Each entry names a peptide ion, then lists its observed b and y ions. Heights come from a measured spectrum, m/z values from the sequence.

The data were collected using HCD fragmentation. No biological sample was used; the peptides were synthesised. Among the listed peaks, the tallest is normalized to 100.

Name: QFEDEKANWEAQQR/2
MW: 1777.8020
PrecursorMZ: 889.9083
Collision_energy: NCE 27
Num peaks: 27
175.119 15 y1
276.134 16 b2
303.178 15 y2
405.177 14 b3
431.236 18 y3
502.273 52 y4
520.204 12 b4
565.789 13 y9++
630.310 31 y10++
631.316 33 y5
649.246 12 b5
687.823 12 y11++
752.345 23 y12++
777.341 7 b6
817.395 34 y6
825.879 9 y13++
848.378 10 b7
931.438 53 y7
962.421 5 b8
1002.475 100 y8
1130.570 34 y9
1148.501 5 b9
1259.613 21 y10
1277.543 4 b10
1374.640 17 y11
1476.639 3 b12
1503.682 15 y12

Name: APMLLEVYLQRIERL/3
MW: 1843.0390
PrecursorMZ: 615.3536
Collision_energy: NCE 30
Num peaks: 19
132.102 2 y1
169.097 21 b2
288.203 3 y2
300.138 15 b3
343.719 1 y5++
407.748 1 y6++
413.222 11 b4
417.246 1 y3
464.290 2 y7++
526.306 4 b5
530.330 1 y4
545.822 8 y8++
595.356 20 y9++
655.348 1 b6
659.878 61 y10++
716.420 100 y11++
772.962 91 y12++
838.482 83 y13++
887.008 9 y14++

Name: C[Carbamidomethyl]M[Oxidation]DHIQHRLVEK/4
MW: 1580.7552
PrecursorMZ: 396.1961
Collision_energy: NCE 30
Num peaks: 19
147.113 100 y1
276.155 18 y2
280.583 9 b4++
308.073 8 b2
322.708 6 y5++
341.542 17 y8+++
365.492 9 b8+++
375.224 5 y3
387.228 57 y9+++
391.238 78 y6++
423.100 8 b3
425.570 68 y10+++
455.267 46 y7++
511.809 65 y8++
560.159 43 b4
580.338 21 y9++
604.277 6 b9++
644.409 8 y5
781.468 25 y6

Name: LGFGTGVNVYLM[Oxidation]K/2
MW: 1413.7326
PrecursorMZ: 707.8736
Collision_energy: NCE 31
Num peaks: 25
147.113 37 y1
171.113 41 b2
294.148 81 y2
318.181 14 b3
375.203 9 b4
407.232 57 y3
476.250 5 b5
520.776 8 y9++
533.272 4 b6
549.287 6 y10++
570.296 100 y4
622.821 7 y11++
632.340 4 b7
651.332 4 y12++
669.364 28 y5
746.383 5 b8
783.407 81 y6
845.452 7 b9
882.475 24 y7
939.497 89 y8
1008.515 5 b10
1040.544 37 y9
1097.566 83 y10
1244.634 11 y11
1301.656 15 y12

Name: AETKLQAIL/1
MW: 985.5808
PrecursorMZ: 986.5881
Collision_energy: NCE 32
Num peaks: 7
201.087 18 b2
430.230 22 b4
543.314 100 b5
671.372 57 b6
685.461 29 y6
742.409 70 b7
855.493 48 b8

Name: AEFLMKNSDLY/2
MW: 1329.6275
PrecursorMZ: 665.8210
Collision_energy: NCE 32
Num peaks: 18
182.081 100 y1
201.087 100 b2
295.165 22 y2
348.155 77 b3
461.239 32 b4
518.742 3 b9++
575.284 2 b10++
592.280 11 b5
611.267 2 y5
720.375 4 b6
739.362 34 y6
834.418 10 b7
870.403 42 y7
921.450 6 b8
983.487 17 y8
1036.477 74 b9
1130.555 10 y9
1149.561 5 b10

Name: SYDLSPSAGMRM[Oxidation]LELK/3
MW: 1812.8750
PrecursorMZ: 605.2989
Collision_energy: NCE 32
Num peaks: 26
147.113 31 y1
251.103 59 b2
260.197 46 y2
325.183 1 y5++
366.130 83 b3
389.239 4 y3
403.234 2 y6++
479.214 5 b4
497.265 1 y8++
502.324 1 y4
532.783 3 y9++
566.246 3 b5
576.299 4 y10++
624.826 100 y11++
649.359 2 y5
668.342 81 y12++
724.884 44 y13++
782.397 97 y14++
805.460 6 y6
863.929 2 y15++
936.501 2 y7
993.522 5 y8
1064.559 3 y9
1151.591 4 y10
1248.644 9 y11
1335.676 2 y12

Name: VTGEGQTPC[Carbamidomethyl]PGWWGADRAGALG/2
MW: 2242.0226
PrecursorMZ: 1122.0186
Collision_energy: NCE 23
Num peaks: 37
201.123 3 b2
387.187 5 b4
388.219 2 y5
444.209 2 b5
544.320 8 y6
572.267 14 b6
657.323 1 y13++
659.347 11 y7
673.315 36 b7
730.384 6 y8
737.338 1 y14++
770.368 2 b8
785.865 18 y15++
787.406 33 y9
836.388 10 y16++
900.418 3 y17++
928.413 5 b17++
928.928 10 y18++
930.399 23 b9
963.931 7 b18++
973.485 36 y10
992.442 4 b19++
993.450 2 y19++
1021.961 20 y20++
1027.960 17 b20++
1072.484 6 y21++
1084.503 22 b21++
1159.564 7 y11
1216.586 5 y12
1270.552 13 b12
1313.639 56 y13
1456.631 9 b13
1473.669 5 y14
1570.722 100 y15
1584.690 2 b15
1671.770 15 y16
1856.850 4 y18

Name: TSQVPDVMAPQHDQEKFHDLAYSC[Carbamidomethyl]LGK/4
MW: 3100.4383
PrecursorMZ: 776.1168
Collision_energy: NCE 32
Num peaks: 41
147.113 7 y1
159.113 2 y3++
189.087 10 b2
204.134 12 y2
317.146 39 b3
317.218 5 y3
416.214 21 b4
477.249 6 y4
564.281 10 y5
582.279 6 y10++
604.286 2 y15+++
655.814 3 y11++
719.861 4 y12++
725.009 8 y18+++
727.344 9 y6
748.688 8 y19+++
767.851 4 b14++
792.368 6 y20+++
792.374 6 b21+++
798.381 9 y7
825.391 7 y21+++
848.412 5 y14++
863.734 6 y22+++
896.084 63 y23+++
896.420 100 b16++
905.925 4 y15++
911.466 9 y8
929.083 5 b24+++
929.107 5 y24+++
929.440 11 b9
974.455 10 y16++
1026.492 10 y9
1038.484 5 y17++
1087.010 46 y18++
1122.529 16 y19++
1163.551 7 y10
1188.049 12 y20++
1188.058 12 b21++
1237.583 4 y21++
1295.097 4 y22++
1343.623 5 y23++

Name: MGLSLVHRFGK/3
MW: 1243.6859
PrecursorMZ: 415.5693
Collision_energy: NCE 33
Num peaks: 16
147.113 56 y1
189.069 8 b2
204.134 16 y2
302.153 16 b3
322.685 12 y5++
351.203 13 y3
372.219 20 y6++
428.761 19 y7++
472.277 53 y8++
507.304 26 y4
528.819 17 y9++
557.330 100 y10++
644.363 76 y5
743.431 49 y6
856.515 9 y7
943.547 20 y8